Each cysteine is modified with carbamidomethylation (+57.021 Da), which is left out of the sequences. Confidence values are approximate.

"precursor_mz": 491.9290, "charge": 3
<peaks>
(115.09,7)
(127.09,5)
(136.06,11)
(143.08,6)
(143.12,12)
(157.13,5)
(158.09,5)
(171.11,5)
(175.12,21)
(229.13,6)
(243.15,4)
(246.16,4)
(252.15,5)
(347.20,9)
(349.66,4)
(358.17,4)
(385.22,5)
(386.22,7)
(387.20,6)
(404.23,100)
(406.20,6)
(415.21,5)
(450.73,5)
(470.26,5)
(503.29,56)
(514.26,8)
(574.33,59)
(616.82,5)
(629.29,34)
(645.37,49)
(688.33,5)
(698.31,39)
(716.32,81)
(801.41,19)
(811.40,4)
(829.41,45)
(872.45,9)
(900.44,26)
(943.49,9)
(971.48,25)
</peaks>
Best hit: REVEDSLAAVGTAR
Match confidence: 99%
Modifications: none | Formula: C60H104N20O23 | Error: +4.6 ppm | Intensity explained: 95% | Backbone bonds with an ion: 11 of 13 | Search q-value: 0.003 | Taxon: Candidatus Nitrospira | Order not shown by the fragments: R1-V3
Fragment matches: 404.23 is y4, 716.32 is b6, 574.33 is y6, 503.29 is y5, 645.37 is y7, 829.41 is b7, 698.31 is b6-18, 629.29 is b5, 900.44 is b8, 971.48 is b9, 175.12 is y1, 801.41 is a7, 143.12 is int. AV-28, 943.49 is y10-17, 347.20 is y3, 872.45 is a8, 514.26 is b4, 386.22 is y4-18, 115.09 is int. AA-28, 387.20 is y4-17, 229.13 is y2-17, 406.20 is b7-18^2, 143.08 is int. AA, 450.73 is b8^2, 385.22 is b3, 171.11 is int. AV, 688.33 is a6, 415.21 is b7^2, 158.09 is y1-17, 252.15 is y5^2, 349.66 is b6-18^2, 243.15 is y5-18^2, 246.16 is y2, 811.40 is b7-18

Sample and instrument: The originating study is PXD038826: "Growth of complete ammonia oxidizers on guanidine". The origin of the sample is Candidatus Nitrospira inopinata. Cells lysed in urea/thiourea, reduced with DTT, alkylated with iodoacetamide, trypsin digested, desalted on C18 ZipTips; nanoLC-MS on Q Exactive HF, Orbitrap MS 350-1550 m/z at 120,000 resolution. Proteins were cut into peptides with trypsin. MS instrument: Q Exactive HF | fragmentation: HCD.